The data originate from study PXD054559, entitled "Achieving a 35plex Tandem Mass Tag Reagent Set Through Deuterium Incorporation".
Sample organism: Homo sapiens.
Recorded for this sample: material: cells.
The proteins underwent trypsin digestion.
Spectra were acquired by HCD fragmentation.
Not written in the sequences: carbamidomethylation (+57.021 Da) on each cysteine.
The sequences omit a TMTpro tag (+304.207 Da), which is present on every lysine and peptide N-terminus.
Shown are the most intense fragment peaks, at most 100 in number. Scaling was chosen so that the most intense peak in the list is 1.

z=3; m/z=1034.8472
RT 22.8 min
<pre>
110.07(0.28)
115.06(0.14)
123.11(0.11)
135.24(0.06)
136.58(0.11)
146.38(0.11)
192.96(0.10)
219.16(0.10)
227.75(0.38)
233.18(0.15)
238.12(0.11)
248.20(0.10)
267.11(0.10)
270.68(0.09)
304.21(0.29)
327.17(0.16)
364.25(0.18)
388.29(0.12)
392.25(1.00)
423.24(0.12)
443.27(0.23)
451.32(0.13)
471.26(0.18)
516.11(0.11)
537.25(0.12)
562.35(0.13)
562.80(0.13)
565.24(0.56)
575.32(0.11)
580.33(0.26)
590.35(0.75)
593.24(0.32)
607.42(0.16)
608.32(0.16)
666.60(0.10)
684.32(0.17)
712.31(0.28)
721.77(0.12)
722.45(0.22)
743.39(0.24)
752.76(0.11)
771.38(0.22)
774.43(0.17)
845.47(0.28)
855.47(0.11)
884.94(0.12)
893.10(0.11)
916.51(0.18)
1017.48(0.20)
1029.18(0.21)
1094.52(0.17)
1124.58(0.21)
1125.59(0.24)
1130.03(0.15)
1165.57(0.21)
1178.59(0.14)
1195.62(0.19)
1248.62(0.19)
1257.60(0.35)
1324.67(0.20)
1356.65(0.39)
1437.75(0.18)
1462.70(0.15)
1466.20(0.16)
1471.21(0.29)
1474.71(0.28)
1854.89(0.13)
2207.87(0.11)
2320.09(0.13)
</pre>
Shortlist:
#1 SPTPSAASSSASNSELEAGSEEDRK	very high, 99%
Modifications: only the fixed ones
Mass error: -1.6 ppm
Observed mass: 3101.520 Da
Residues whose order the peaks leave open: P2-T3, P4-S5, S8-A11, S12-E15, G19-E22
Identified fragments: 304.21 is y2^2, 327.17 is int PSAA, 364.25 is a1, 392.25 is b1, 451.32 is y1, 562.35 is a3, 562.80 is y7^2, 590.35 is b3, 607.42 is y2, 722.45 is y3, 774.43 is b5, 845.47 is b6, 916.51 is b7, 1029.18 is p-NH3^3, 1124.58 is y7, 1125.59 is y7 M+1, 1178.59 is y8-NH3, 1195.62 is y8, 1324.67 is y9, 1437.75 is y10, 1854.89 is y14